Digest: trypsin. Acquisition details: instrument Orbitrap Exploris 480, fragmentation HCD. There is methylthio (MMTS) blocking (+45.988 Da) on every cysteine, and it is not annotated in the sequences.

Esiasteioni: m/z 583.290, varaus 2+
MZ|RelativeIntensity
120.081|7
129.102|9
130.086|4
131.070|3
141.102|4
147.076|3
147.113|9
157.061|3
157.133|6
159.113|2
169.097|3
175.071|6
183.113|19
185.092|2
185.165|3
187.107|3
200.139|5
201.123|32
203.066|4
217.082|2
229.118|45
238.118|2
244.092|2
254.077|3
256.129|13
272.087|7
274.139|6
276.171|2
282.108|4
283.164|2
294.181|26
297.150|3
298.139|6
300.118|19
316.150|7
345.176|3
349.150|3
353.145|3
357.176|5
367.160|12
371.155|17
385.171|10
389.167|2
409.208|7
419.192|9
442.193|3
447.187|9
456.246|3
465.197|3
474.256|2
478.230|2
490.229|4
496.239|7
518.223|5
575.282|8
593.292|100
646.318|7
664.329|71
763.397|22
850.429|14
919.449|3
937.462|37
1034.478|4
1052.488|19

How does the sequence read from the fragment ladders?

Precursor (2+) at m/z 583.290: neutral mass 1164.565 Da.

y-ion series, C-terminus onward, starting at 19.018 (water plus a proton):
y1 147.113: +128.095 = K
y2 294.181: +147.068 = F
y3 409.208: +115.027 = D
y4 496.239: +87.031 = S
y5 593.292: +97.053 = P
y6 664.329: +71.037 = A
y7 763.397: +99.068 = V
y8 850.429: +87.032 = S
y9 937.462: +87.033 = S
y10 1052.488: +115.026 = D
Interval from the last y ion to the full peptide (MH+): 113.08 = L/I

From a start of one proton (1.007), the b ions read from the N-terminal end:
b2 229.118: +228.111 = a gap, perhaps D + L/I, or E + V, or M + P
b3 316.150: +87.032 = S

This spectrum was matched to LDSSVAPSDFK, which has a computed mass of 1164.566 Da. These steps cannot tell L from I.

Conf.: very strong, 99%
Peak identities: y1+ at 147.113, y2+ at 294.181, y3+ at 409.208, y4+ at 496.239, y5+ at 593.292, y5++ at 297.150, y6+ at 664.329, y7+ at 763.397, y8+ at 850.429, y9+ at 937.462, y10+ at 1052.488, b2+ at 229.118, b3+ at 316.150, y1-H2O+ at 129.102, y1-NH3+ at 130.086, y2-H2O+ at 276.171, y4-H2O+ at 478.230, y5-H2O+ at 575.282, y6-H2O+ at 646.318, y9-H2O+ at 919.449, y10-H2O+ at 1034.478, b3-H2O+ at 298.139, b4-H2O+ at 385.171, a2+ at 201.123, internal-AP-CO at 141.102, internal-SS-CO at 147.076, internal-SS-H2O at 157.061, internal-SV-CO at 159.113, internal-AP at 169.097, internal-SS at 175.071, internal-PS at 185.092, internal-SV at 187.107, internal-DS at 203.066, internal-APS-H2O at 238.118, internal-APS at 256.129, internal-SSV at 274.139, internal-PSD-H2O at 282.108, internal-PSD at 300.118, internal-SSVA at 345.176, internal-APSD at 371.155, internal-DSSV at 389.167, internal-PSDF at 447.187, F immonium at 120.081